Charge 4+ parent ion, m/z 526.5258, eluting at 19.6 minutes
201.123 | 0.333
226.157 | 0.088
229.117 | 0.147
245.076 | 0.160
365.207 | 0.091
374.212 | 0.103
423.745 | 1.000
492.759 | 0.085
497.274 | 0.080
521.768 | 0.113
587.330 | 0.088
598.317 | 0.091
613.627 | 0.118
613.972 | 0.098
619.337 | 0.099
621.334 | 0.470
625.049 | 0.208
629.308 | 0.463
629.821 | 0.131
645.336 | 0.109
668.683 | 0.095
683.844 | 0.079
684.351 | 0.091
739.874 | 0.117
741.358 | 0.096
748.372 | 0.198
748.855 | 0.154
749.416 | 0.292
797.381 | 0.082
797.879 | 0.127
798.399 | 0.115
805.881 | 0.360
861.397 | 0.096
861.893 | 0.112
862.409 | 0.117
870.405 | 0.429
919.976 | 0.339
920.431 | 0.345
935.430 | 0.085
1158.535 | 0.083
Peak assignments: 621.334 (y5), 749.416 (y6), 423.745 (y7^2), 668.683 (y17^3), 629.308 (b11^2)
First choice: VAKREVENSEDPKFREAV
Certainty: 60%
Observed mass: 2102.074 Da

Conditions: Sample from Homo sapiens. The sample: material: blood serum; clinical group: healthy; extract: endogenous peptides (below 10 kDa ultrafiltrate, C18 desalted). Protease treatment was omitted before the peptides were measured. Instrument of acquisition: Q Exactive HF.